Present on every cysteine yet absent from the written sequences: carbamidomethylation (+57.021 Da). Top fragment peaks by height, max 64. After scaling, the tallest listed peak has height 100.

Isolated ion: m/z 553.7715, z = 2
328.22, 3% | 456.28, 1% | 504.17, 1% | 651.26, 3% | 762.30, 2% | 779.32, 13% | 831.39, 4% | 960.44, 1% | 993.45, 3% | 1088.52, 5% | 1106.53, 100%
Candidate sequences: {"LK[hydroxyisobutyryl]QMEDEK": "90%"}
Molecular formula: C46H79N11O18S
Theoretical neutral mass: 1105.5325 Da
Error: -3.7 ppm
Matched intensity: 96%
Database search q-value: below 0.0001
Species: Mus musculus
Measured neutral mass: 1105.528 Da
Annotated peaks: b2 328.22, b3 456.28, internal-QMED 504.17, y5 651.26, y6-NH3 762.30, y6 779.32, b6 831.39, b7 960.44, y7 993.45, precursor 1106.53

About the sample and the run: The sample was obtained from Mus musculus. Sample conditions: material: kidney. The protease here was trypsin. Note that the instrument was timsTOF Pro. Note that fragments of known charge are reported as if singly charged.